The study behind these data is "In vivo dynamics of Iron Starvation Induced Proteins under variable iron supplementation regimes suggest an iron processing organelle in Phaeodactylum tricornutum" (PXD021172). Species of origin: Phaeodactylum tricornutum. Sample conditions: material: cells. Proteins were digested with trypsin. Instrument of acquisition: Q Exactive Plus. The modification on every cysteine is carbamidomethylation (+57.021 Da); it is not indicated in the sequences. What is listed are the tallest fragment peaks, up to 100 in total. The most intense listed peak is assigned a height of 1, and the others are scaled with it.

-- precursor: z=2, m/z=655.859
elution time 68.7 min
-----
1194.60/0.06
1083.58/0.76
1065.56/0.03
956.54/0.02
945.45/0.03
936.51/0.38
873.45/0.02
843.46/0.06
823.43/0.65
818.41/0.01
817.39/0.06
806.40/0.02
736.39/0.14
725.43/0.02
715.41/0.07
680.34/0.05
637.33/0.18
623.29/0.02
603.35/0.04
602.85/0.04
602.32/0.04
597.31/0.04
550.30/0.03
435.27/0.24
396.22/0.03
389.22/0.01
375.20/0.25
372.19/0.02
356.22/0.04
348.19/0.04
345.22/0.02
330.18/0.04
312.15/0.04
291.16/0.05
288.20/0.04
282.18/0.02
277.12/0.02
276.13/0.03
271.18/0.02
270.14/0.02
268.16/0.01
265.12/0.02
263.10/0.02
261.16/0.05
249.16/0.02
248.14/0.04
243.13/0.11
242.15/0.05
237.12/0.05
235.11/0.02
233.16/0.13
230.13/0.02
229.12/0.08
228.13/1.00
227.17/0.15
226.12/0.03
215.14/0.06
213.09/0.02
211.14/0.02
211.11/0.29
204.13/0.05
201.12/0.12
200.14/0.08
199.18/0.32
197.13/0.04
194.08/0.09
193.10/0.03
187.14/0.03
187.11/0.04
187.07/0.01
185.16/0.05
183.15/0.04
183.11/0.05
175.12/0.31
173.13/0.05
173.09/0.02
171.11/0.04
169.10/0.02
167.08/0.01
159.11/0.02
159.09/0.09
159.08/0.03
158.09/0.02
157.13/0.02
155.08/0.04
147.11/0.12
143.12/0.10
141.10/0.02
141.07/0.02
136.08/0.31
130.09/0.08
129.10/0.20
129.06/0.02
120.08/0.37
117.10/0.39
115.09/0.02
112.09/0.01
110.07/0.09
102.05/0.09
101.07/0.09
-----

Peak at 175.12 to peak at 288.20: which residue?
Gap of 113.08 observed, consistent with residue mass 113.08 for leucine or isoleucine (L/I).

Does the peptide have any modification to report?
No, none.

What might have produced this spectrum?
VQFISVSDFIR - 0.99

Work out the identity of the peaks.
immonium Q 101.07
immonium R-NH3 112.09
immonium F 120.08
y(1)-NH3 158.09
int(SV-CO) 159.11
int(SV-H2O) 169.10
int(IS-CO) 173.13
y(1) 175.12
int(IS-H2O) 183.11
int(SV) 187.11
a(2) 200.14
int(IS) 201.12
b(2)-NH3 211.11
b(2) 228.13
int(FI-CO) 233.16
int(DF-CO) 235.11
int(QF-CO) 248.14
int(FI) 261.16
int(DF) 263.10
y(2)-NH3 271.18
int(QF) 276.13
y(2) 288.20
int(FIS-H2O) 330.18
int(FIS) 348.19
b(3) 375.20
int(QFI) 389.22
y(3) 435.27
y(4) 550.30
y(10)-H2O++ 597.31
y(5) 637.33
y(6) 736.39
y(7)-NH3 806.40
y(7) 823.43
y(8) 936.51
y(9)-H2O 1065.56
y(9) 1083.58
y(10)-NH3 1194.60
Probably co-isolated: IIIDTYGGWGAHGGGAFSGK (3+), giving y(1) 147.11, y(2) 204.13, b(2) 227.17, y(3) 291.16, y(8) 680.34, y(9) 817.39, y(11) 945.45